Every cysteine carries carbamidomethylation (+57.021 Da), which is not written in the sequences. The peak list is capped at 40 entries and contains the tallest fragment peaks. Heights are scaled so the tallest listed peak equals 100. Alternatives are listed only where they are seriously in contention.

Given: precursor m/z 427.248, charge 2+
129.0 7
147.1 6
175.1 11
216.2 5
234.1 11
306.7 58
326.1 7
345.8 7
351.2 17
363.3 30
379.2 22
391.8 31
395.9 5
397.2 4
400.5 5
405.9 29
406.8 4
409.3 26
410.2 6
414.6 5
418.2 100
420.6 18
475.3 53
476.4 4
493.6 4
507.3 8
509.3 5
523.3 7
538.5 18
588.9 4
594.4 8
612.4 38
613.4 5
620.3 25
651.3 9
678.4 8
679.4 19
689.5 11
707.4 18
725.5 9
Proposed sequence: AGLHGAISK (0.99)
Modifications: none
Molecular formula: C37H64N12O11
Backbone bonds with an ion: 7 of 8
Species: Bacillus subtilis
Precursor neutral mass: 852.481 Da
Fragment matches: y(6)++ = 306.7; y(5) = 475.3; y(6) = 612.4; y(8)++ = 391.8; y(7)++ = 363.3; b(7) = 620.3; b(4) = 379.2; a(8) = 679.4; b(8) = 707.4; a(4) = 351.2; b(8)-H2O = 689.5; y(2) = 234.1; y(7) = 725.5; y(6)-H2O = 594.4; b(6) = 507.3; b(2) = 129.0; y(1) = 147.1; y(2)-H2O = 216.2; y(6) isotope = 613.4; y(5) isotope = 476.4

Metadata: Sampled organism(s): Bacillus subtilis subsp. subtilis str. 168. Recorded for this sample: strain: 168 trp+; material: cells; extract: trypsin digest; method: LTQ Orbitrap Elite, CID. Protease: trypsin. Fragmentation used: CID. Fragment tolerance: 0.5 m/z.